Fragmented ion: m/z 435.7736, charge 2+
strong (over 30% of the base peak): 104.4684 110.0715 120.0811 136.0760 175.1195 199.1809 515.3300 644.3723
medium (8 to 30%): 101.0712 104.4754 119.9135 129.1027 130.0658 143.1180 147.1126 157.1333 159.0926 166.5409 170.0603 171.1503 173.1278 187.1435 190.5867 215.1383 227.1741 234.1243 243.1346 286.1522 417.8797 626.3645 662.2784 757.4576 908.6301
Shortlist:
1. IIELVQR, probability 95%
Mods: none | Formula: C39H71N11O11 | Theoretical neutral mass: 869.5335 Da | Precursor mass error: -0.9 ppm | Explained intensity: 41% | Bond coverage: 4 of 6 | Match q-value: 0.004 | Protein: Transcription-repair-coupling factor (mfd, A0ABR4RKZ4) | Position in protein: 1109-1115 | Organism: Bordetella bronchiseptica | Neutral mass: 869.533 Da
Annotated peaks:
immonium Q	101.0712
y1	175.1195
a2	199.1809
b2	227.1741
y2-NH3	286.1522
y4	515.3300
y5-H2O	626.3645
y5	644.3723
y6	757.4576

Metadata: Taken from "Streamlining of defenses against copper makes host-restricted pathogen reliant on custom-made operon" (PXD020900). This sample is of Bordetella bronchiseptica origin. The sample was digested using trypsin. Data were collected on Q Exactive.